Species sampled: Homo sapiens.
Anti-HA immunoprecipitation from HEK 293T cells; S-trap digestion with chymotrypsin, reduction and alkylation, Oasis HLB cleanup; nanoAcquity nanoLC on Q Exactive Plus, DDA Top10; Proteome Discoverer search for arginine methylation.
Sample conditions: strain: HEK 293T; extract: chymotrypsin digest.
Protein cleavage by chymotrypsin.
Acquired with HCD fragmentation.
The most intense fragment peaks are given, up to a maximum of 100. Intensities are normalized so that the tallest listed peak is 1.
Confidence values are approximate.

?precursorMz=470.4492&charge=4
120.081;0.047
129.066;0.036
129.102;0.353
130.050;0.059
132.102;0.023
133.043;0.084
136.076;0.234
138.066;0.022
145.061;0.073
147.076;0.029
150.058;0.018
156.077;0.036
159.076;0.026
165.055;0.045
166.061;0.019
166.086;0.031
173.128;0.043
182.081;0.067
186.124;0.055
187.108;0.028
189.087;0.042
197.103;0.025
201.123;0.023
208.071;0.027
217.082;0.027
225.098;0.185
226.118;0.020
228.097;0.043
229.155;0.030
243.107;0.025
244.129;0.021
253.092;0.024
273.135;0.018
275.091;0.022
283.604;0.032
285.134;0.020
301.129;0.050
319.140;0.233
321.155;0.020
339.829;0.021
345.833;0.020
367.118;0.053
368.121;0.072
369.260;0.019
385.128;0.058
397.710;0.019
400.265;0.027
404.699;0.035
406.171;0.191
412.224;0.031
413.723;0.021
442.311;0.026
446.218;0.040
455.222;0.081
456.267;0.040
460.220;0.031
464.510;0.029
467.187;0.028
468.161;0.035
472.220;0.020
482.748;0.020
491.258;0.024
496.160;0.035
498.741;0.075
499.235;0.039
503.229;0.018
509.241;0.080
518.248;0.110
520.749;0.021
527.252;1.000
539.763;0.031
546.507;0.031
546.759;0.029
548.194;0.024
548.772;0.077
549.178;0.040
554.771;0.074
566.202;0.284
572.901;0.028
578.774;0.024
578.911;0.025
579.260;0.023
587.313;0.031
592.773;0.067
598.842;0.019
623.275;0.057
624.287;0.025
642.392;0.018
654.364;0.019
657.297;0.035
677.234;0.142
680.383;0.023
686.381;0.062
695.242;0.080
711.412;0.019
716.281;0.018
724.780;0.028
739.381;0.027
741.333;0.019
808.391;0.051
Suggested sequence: GSTGKGVVHDDMEC(cam)SHY
ID confidence: near certain
PTMs: carbamidomethylation on C14
Precursor error: +0.2 ppm
Explained intensity: 59%
Bonds covered: 11 of 16
From protein: Methionine aminopeptidase 2 (METAP2, P50579)
Location: 367-383
Protein's organism: Homo sapiens
Explained peaks:
133.043	immonium C(cam)
136.076	immonium Y
145.061	b2
159.076	TG internal
182.081	y1
186.124	GK internal
189.087	ST internal
197.103	SH-CO internal
225.098	SH internal
228.097	b3-H2O
253.092	HD internal
283.604	y4(2+)
301.129	y2-H2O
319.140	y2
367.118	C(cam)SH-H2O internal
368.121	HDD internal
385.128	C(cam)SH internal
406.171	y3
412.224	b9(2+)
467.187	VHDD internal
518.248	b11-H2O(2+)
527.252	b11(2+)
548.194	y4-H2O
566.202	y4
578.911	y15(3+)
587.313	b7
592.773	b12(2+)
657.297	b13(2+)
677.234	y5-H2O
686.381	b8
695.242	y5
724.780	y12(2+)